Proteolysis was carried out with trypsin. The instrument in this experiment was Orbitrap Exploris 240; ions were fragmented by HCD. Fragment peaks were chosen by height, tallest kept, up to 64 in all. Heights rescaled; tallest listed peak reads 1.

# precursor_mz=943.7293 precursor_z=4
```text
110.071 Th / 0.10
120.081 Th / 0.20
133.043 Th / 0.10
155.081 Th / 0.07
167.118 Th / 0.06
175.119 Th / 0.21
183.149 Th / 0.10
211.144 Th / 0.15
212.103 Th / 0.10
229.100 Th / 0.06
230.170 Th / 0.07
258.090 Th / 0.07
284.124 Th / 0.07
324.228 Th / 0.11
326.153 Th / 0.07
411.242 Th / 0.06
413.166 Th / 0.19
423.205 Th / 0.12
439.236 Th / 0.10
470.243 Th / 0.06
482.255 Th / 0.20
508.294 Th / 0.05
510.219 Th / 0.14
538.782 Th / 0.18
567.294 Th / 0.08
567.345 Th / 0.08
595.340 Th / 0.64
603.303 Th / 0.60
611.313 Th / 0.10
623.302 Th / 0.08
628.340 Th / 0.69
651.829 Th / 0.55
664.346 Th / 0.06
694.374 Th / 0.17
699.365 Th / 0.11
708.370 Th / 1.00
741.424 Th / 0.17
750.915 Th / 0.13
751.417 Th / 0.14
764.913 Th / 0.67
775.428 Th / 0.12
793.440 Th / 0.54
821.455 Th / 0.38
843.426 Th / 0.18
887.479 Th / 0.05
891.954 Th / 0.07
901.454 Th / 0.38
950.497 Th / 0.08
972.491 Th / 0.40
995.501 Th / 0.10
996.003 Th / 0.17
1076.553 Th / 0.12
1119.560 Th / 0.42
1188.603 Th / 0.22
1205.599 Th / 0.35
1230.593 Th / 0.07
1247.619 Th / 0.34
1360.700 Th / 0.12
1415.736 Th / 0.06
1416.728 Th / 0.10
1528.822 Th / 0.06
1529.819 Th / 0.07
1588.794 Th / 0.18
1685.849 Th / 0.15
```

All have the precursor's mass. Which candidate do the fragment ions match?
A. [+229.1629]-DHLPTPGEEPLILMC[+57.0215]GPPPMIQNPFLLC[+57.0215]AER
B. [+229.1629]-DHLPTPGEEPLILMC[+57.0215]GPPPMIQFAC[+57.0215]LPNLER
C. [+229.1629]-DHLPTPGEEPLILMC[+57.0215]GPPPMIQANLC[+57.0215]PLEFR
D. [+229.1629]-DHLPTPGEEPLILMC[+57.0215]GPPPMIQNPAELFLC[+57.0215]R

The answer is [+229.1629]-DHLPTPGEEPLILMC[+57.0215]GPPPMIQFAC[+57.0215]LPNLER, option B.

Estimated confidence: 99%
What each peak is:
- b11++, 708.370
- y5, 628.340
- b12++, 764.913
- b3, 595.340
- b9++, 603.303
- b10++, 651.829
- b5, 793.440
- y9, 1119.560
- y8, 972.491
- y7, 901.454
- b13++, 821.455
- b9, 1205.599
- y10, 1247.619
- y1, 175.119
- F immonium, 120.081
- b2, 482.255
- internal PGEE, 413.166
- b8++, 538.782
- y14++, 843.426
- y13, 1588.794
- b16++ isotope, 996.003
- y6, 741.424
- internal LP, 211.144
- y14, 1685.849
- internal PGEEP, 510.219
- b5-H2O, 775.428
- y11, 1360.700
- b8, 1076.553
- internal PPPM, 423.205
- internal PLI, 324.228
- b11-H2O++, 699.365
- internal LP-CO, 183.149
- C(cam) immonium, 133.043
- y5-NH3, 611.313
- internal PPMI, 439.236
- internal PN, 212.103
- b16++, 995.501
- H immonium, 110.071
- internal PGEEPL, 623.302
- internal PPMIQ, 567.294
- a3, 567.345
- y10-NH3, 1230.593
- y15++, 891.954
- internal PGE, 284.124
- b12 isotope, 1529.819
- tag ion, 230.170
- internal PG, 155.081
- internal PPM, 326.153
- b12, 1528.822
- internal PPPMIQ, 664.346
- internal PM, 229.100
- internal PMIQ, 470.243
- b11, 1415.736